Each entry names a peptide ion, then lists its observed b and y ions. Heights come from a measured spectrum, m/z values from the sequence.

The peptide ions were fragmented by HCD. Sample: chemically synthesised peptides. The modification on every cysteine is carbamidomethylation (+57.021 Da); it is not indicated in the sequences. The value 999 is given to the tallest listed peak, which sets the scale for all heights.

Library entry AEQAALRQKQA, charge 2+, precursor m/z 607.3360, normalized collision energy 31
201.087 618 b2
218.114 196 y2
329.146 390 b3
400.183 226 b4
498.783 472 b9 2+
507.296 383 y9 2+
562.812 793 b10 2+
630.368 282 y5
743.452 402 y6
814.489 802 y7
868.464 284 b8
885.526 933 y8
996.559 999 b9
1013.585 513 y9

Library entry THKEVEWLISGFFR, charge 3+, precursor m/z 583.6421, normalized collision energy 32
175.119 66 y1
239.114 107 b2
298.164 6 b5 2+
307.158 9 y5 2+
322.187 23 y2
362.685 10 b6 2+
363.700 8 y6 2+
367.209 20 b3
455.725 130 b7 2+
469.256 45 y3
496.251 41 b4
512.267 143 b8 2+
526.277 281 y4
568.809 14 b9 2+
595.320 62 b5
612.325 5 b10 2+
613.309 999 y5
724.362 90 b6
726.393 636 y6
755.906 7 y12 2+
839.477 144 y7
910.442 103 b7
1023.526 106 b8
1025.557 40 y8
1136.610 5 b9

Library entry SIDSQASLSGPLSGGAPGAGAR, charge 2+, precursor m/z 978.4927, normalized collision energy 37
175.119 504 y1
201.123 371 b2
316.150 266 b3
528.289 591 y6
531.241 88 b5
599.326 97 y7
602.278 144 b6
656.347 132 y8
713.369 392 y9
713.376 392 y17 2+
800.401 339 y10
913.485 80 y11
1010.538 566 y12
1067.559 871 y13
1154.591 999 y14
1267.675 272 y15
1354.707 598 y16
1425.745 368 y17

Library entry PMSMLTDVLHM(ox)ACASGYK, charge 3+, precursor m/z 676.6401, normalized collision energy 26
147.113 65 y1
229.101 284 b2
310.176 17 y2
316.133 113 b3
367.198 17 y3
447.173 45 b4
454.230 20 y4
520.718 77 y9 2+
560.257 50 b5
563.275 52 b10 2+
577.260 38 y10 2+
626.794 65 y11 2+
636.793 19 b11 2+
672.311 16 b12 2+
684.308 53 y12 2+
685.297 20 y6
734.832 180 y13 2+
756.334 74 y7
776.332 38 b7
791.374 193 y14 2+
856.894 126 y15 2+
875.400 16 b8
900.410 999 y16 2+
903.370 83 y8
965.930 299 y17 2+
988.484 36 b9
1040.429 69 y9
1153.513 14 y10

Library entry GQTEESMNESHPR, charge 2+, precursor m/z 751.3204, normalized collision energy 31
175.119 125 y1
186.087 658 b2
272.172 966 y2
287.135 214 b3
370.178 58 y6 2+
409.231 243 y3
416.178 102 b4
496.263 410 y4
543.735 101 y9 2+
608.257 80 y10 2+
625.305 156 y5
658.780 371 y11 2+
739.348 466 y6
870.389 390 y7
957.421 999 y8
1086.463 923 y9
1215.506 434 y10
1230.469 128 b11
1316.554 672 y11

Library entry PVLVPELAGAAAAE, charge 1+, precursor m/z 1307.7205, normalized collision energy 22
197.128 8 b2
310.213 44 b3
409.281 130 b4
489.230 12 y6
506.334 21 b5
560.267 17 y7
635.376 58 b6
673.352 41 y8
748.460 189 b7
802.394 3 y9
819.497 370 b8
876.519 119 b9
899.447 999 y10
947.556 446 b10
998.515 100 y11
1018.593 539 b11
1089.630 596 b12
1111.599 47 y12
1160.667 513 b13
1210.668 3 y13

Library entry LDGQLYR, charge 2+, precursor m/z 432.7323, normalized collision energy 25
175.119 76 y1
229.118 277 b2
286.140 23 b3
318.677 7 y5 2+
338.182 152 y2
376.190 2 y6 2+
414.198 38 b4
451.266 277 y3
527.282 7 b5
579.325 67 y4
636.346 999 y5
690.346 2 b6
751.373 879 y6

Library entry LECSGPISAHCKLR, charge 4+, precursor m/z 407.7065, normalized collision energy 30
175.119 188 y1
243.134 106 b2
288.203 61 y2
288.668 28 y4 2+
291.157 16 y7 3+
357.197 529 y5 2+
361.203 132 y9 3+
392.716 149 y6 2+
403.165 48 b3
409.221 17 y11 3+
416.298 88 y3
436.232 999 y7 2+
490.197 29 b4
492.774 357 y8 2+
541.300 174 y9 2+
547.218 178 b5
569.811 86 y10 2+
576.329 388 y4
613.327 95 y11 2+
644.271 26 b6
713.388 164 y5
784.425 84 y6
871.457 158 y7
984.541 13 y8

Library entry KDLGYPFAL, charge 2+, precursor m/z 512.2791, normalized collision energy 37
132.102 532 y1
203.139 283 y2
244.129 162 b2
289.153 9 b5 2+
337.679 15 b6 2+
350.207 23 y3
357.213 61 b3
414.235 68 b4
447.260 65 y4
577.298 999 b5
674.351 93 b6
821.419 160 b7
892.456 38 b8

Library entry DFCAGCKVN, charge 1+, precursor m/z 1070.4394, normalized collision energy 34
133.061 40 y1
232.129 51 y2
263.103 301 b2
360.224 649 y3
423.133 964 b3
494.170 419 b4
520.255 194 y4
551.192 575 b5
577.276 238 y5
648.313 220 y6
711.223 316 b6
808.344 141 y7
839.317 155 b7
938.386 999 b8
955.412 112 y8

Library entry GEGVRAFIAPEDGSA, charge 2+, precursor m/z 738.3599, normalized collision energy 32
177.087 107 y2
187.071 21 b2
234.108 30 y3
244.093 13 b3
349.135 31 y4
451.248 14 b9 2+
478.178 13 y5
499.262 28 b5
499.775 18 b10 2+
570.299 22 b6
575.231 444 y6
646.268 133 y7
650.320 19 b13 2+
717.368 91 b7
830.452 330 b8
901.489 999 b9
998.542 11 b10
1127.584 141 b11
1133.559 12 y11
1242.611 92 b12
1299.633 50 b13

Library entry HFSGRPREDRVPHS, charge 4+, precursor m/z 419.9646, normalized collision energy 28
106.050 91 y1
243.109 29 y2
280.153 13 b7 3+
285.135 88 b2
293.148 47 b5 2+
298.169 43 y5 2+
323.167 19 b8 3+
340.162 42 y3
355.683 215 y6 2+
361.509 177 b9 3+
413.543 173 b10 3+
435.897 33 y11 3+
439.230 27 y4
446.566 33 b11 3+
464.908 244 y12 3+
478.916 159 b12 3+
484.246 159 b8 2+
513.931 999 y13 3+
524.603 366 b13 3+
541.760 57 b9 2+
546.781 72 y9 2+
595.331 49 y5
653.342 8 y11 2+
696.858 8 y12 2+
710.358 11 y6
717.871 13 b12 2+

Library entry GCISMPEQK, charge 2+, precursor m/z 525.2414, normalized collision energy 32
147.113 58 y1
218.059 999 b2
275.171 174 y2
331.143 79 b3
404.214 32 y3
416.715 9 y7 2+
418.175 45 b4
496.731 9 y8 2+
501.267 927 y4
549.216 9 b5
632.307 210 y5
719.339 829 y6
832.423 526 y7